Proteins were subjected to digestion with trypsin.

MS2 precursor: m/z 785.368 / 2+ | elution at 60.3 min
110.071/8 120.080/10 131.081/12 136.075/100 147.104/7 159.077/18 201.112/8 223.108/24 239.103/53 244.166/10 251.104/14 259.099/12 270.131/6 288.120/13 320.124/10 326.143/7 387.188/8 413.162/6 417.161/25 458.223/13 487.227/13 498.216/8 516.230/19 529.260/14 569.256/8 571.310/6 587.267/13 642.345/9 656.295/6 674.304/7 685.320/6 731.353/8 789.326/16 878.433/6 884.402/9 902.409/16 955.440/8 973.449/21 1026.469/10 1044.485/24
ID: SAEEVASDIAALSSYG (99%)
Intensity explained: 74%; Backbone bonds with an ion: 11 of 15; Peptide ends: one end was not made by the enzyme; Order not shown by the fragments: S1-A2, L12-S14, Y15-G16
Labelled peaks: 136.08 (imm. Y) | 239.10 (y2) | 417.16 (b4) | 1044.49 (b11) | 223.11 (internal-SY-CO) | 973.45 (b10) | 516.23 (b5) | 159.08 (b2) | 902.41 (b9) | 789.33 (b8) | 251.10 (internal-SY) | 587.27 (b6) | 288.12 (b3) | 131.08 (a2) | 1026.47 (b11-H2O) | 884.40 (b9-H2O) | 569.26 (b6-H2O) | 387.19 (internal-EVAS) | 955.44 (b10-H2O) | 498.22 (b5-H2O) | 674.30 (b7) | 656.30 (b7-H2O) | 878.43 (y9-H2O)